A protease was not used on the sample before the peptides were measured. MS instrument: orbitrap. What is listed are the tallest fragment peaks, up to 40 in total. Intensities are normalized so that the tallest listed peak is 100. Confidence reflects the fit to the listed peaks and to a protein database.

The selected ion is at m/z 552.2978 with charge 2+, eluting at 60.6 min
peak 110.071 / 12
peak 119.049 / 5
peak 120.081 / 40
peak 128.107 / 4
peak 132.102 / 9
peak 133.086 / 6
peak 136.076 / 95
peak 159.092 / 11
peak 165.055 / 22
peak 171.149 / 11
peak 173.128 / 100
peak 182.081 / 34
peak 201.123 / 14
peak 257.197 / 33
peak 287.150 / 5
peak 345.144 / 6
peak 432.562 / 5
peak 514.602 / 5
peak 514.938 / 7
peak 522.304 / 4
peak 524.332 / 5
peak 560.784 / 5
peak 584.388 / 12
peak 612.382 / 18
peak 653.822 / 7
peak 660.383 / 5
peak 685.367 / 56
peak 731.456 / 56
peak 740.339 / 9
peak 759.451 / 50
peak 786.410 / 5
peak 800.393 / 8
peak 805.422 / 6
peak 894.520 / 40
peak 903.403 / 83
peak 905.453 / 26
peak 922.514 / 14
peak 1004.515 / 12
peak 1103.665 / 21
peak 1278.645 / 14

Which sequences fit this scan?
VVSRGLFYY (0.99)

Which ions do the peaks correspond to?
* 182.081 = y1
* 345.144 = y2
* 905.453 = y7
* 1004.515 = y8
* 612.382 = b6
* 759.451 = b7
* 922.514 = b8
* 171.149 = a2
* 584.388 = a6
* 731.456 = a7
* 894.520 = a8
* 120.081 = Imm-F
* 136.076 = Imm-Y

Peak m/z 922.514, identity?
The annotation at m/z 922.514 is b8, which stands for the first 8 residues (VVSRGLFY), charge 1+.